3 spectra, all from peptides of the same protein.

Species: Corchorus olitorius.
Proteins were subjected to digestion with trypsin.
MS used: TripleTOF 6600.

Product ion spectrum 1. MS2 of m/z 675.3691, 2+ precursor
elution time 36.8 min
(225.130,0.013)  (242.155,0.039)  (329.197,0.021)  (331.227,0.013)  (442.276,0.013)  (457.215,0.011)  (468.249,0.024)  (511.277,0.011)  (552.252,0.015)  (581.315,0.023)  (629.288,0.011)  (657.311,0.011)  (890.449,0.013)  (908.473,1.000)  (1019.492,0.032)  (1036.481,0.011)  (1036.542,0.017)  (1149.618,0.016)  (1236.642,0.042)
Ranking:
#1 ISIQPETLSFSK [0.99]
Identified fragments:
(225.130,0.013)[?]  (242.155,0.039)[internal IQ]  (329.197,0.021)[?]  (331.227,0.013)[?]  (442.276,0.013)[b4]  (457.215,0.011)[?]  (468.249,0.024)[y4]  (511.277,0.011)[?]  (552.252,0.015)[?]  (581.315,0.023)[y5]  (629.288,0.011)[?]  (657.311,0.011)[?]  (890.449,0.013)[y8-H2O]  (908.473,1.000)[y8]  (1019.492,0.032)[y9-NH3]  (1036.481,0.011)[?]  (1036.542,0.017)[y9]  (1149.618,0.016)[y10]  (1236.642,0.042)[y11]

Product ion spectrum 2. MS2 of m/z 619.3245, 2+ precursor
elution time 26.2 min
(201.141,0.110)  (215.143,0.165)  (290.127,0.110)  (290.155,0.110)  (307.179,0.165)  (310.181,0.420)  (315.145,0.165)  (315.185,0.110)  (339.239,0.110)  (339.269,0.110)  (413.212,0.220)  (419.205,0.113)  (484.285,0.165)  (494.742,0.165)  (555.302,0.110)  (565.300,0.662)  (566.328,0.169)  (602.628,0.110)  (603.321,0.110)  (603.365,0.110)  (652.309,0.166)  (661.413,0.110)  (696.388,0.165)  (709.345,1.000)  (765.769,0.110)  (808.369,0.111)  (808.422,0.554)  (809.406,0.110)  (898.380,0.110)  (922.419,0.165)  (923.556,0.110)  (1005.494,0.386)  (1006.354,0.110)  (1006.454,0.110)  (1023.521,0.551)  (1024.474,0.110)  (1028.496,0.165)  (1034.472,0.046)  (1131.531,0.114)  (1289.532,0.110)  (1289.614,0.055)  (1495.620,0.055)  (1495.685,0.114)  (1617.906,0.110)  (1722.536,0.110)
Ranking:
#1 TLTNVGSPGTYK [0.99]
Identified fragments:
(201.141,0.110)[?]  (215.143,0.165)[b2]  (290.127,0.110)[?]  (290.155,0.110)[?]  (307.179,0.165)[?]  (310.181,0.420)[y2]  (315.145,0.165)[?]  (315.185,0.110)[?]  (339.239,0.110)[?]  (339.269,0.110)[?]  (413.212,0.220)[b4-NH3]  (419.205,0.113)[?]  (484.285,0.165)[?]  (494.742,0.165)[?]  (555.302,0.110)[?]  (565.300,0.662)[y5]  (566.328,0.169)[?]  (602.628,0.110)[?]  (603.321,0.110)[?]  (603.365,0.110)[?]  (652.309,0.166)[y6]  (661.413,0.110)[?]  (696.388,0.165)[?]  (709.345,1.000)[y7]  (765.769,0.110)[?]  (808.369,0.111)[?]  (808.422,0.554)[y8]  (809.406,0.110)[b9-H2O]  (898.380,0.110)[?]  (922.419,0.165)[?]  (923.556,0.110)[?]  (1005.494,0.386)[y10-H2O]  (1006.354,0.110)[?]  (1006.454,0.110)[y10-NH3]  (1023.521,0.551)[y10]  (1024.474,0.110)[?]  (1028.496,0.165)[?]  (1034.472,0.046)[?]  (1131.531,0.114)[?]  (1289.532,0.110)[?]  (1289.614,0.055)[?]  (1495.620,0.055)[?]  (1495.685,0.114)[?]  (1617.906,0.110)[?]  (1722.536,0.110)[?]

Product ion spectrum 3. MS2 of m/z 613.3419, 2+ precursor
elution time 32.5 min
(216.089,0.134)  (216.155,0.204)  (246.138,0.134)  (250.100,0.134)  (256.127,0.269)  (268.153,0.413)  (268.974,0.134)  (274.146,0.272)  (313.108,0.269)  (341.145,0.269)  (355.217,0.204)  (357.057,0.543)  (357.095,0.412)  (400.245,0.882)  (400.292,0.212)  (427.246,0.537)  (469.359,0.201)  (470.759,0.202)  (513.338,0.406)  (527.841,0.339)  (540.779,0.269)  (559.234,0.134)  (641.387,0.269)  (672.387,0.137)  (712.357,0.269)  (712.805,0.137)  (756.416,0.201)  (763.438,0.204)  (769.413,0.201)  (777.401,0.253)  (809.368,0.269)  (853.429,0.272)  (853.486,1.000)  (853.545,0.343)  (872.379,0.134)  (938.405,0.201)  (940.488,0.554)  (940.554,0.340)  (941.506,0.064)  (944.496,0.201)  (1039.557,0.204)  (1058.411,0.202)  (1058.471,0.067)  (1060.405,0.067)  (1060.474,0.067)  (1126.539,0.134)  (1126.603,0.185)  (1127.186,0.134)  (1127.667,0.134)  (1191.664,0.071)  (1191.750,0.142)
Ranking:
#1 VSVSPDQIPGVK [0.99]
Identified fragments:
(216.089,0.134)[?]  (216.155,0.204)[?]  (246.138,0.134)[?]  (250.100,0.134)[?]  (256.127,0.269)[?]  (268.153,0.413)[b3-H2O]  (268.974,0.134)[?]  (274.146,0.272)[?]  (313.108,0.269)[?]  (341.145,0.269)[internal PDQ]  (355.217,0.204)[?]  (357.057,0.543)[?]  (357.095,0.412)[?]  (400.245,0.882)[y4]  (400.292,0.212)[?]  (427.246,0.537)[y8++]  (469.359,0.201)[?]  (470.759,0.202)[y9++]  (513.338,0.406)[y5]  (527.841,0.339)[?]  (540.779,0.269)[?]  (559.234,0.134)[?]  (641.387,0.269)[y6]  (672.387,0.137)[?]  (712.357,0.269)[?]  (712.805,0.137)[?]  (756.416,0.201)[y7]  (763.438,0.204)[?]  (769.413,0.201)[?]  (777.401,0.253)[?]  (809.368,0.269)[b8-NH3]  (853.429,0.272)[?]  (853.486,1.000)[y8]  (853.545,0.343)[?]  (872.379,0.134)[?]  (938.405,0.201)[?]  (940.488,0.554)[y9]  (940.554,0.340)[?]  (941.506,0.064)[y9 isotope]  (944.496,0.201)[?]  (1039.557,0.204)[y10]  (1058.411,0.202)[?]  (1058.471,0.067)[?]  (1060.405,0.067)[?]  (1060.474,0.067)[?]  (1126.539,0.134)[?]  (1126.603,0.185)[y11]  (1127.186,0.134)[?]  (1127.667,0.134)[?]  (1191.664,0.071)[?]  (1191.750,0.142)[?]

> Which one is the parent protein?
Peptidase S8/S53 domain-containing protein (COLO4_11530, A0A1R3K412).

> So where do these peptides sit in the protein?
TLTNVGSPGTYK (648-659), VSVSPDQIPGVK (660-671), ISIQPETLSFSK (672-683).

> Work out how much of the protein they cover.
In residues: 36 of 730, or 5%.